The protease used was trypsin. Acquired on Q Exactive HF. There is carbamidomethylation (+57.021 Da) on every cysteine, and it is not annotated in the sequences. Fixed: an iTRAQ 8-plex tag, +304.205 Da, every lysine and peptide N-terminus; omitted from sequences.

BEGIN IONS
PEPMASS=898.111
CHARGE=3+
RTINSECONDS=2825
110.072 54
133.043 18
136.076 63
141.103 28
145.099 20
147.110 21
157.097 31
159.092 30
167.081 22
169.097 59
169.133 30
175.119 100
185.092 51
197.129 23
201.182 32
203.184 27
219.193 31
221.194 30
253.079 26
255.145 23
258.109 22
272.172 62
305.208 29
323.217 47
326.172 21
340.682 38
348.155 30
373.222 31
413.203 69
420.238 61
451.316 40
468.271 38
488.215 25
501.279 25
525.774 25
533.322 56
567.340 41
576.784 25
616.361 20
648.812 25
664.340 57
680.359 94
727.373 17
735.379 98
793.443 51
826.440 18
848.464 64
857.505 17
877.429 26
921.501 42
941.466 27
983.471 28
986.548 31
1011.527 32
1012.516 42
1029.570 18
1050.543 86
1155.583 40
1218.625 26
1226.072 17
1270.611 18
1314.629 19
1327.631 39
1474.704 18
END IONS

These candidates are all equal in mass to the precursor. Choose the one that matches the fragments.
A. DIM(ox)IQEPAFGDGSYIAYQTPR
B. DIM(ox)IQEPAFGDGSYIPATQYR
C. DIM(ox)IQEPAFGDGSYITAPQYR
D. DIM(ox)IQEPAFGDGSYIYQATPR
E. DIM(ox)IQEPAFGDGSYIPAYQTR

Answer: A, DIM(ox)IQEPAFGDGSYIAYQTPR. Count the b and y ions that match: 19 for A, 15 for B, 15 for C, 17 for D and 15 for E.

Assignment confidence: 99%
Fragment ions: y1 (175.119), y6 (735.379), b3 (680.359), b6 (1050.543), y7 (848.464), immonium Y (136.076), y2 (272.172), b1 (420.238), int PA (169.097), y5 (664.340), b2 (533.322), b4 (793.443), b5 (921.501), y10 (1155.583), y12 (1327.631), y8 (1011.527), y3 (373.222), b6-CH4SO (986.548), int PA-CO (141.103), b8 (1218.625), int PAFGD (488.215), y4 (501.279), y2-NH3 (255.145), int QE (258.109), b3-CH4SO (616.361), y13 (1474.704), y11 (1270.611), b5-CH4SO (857.505)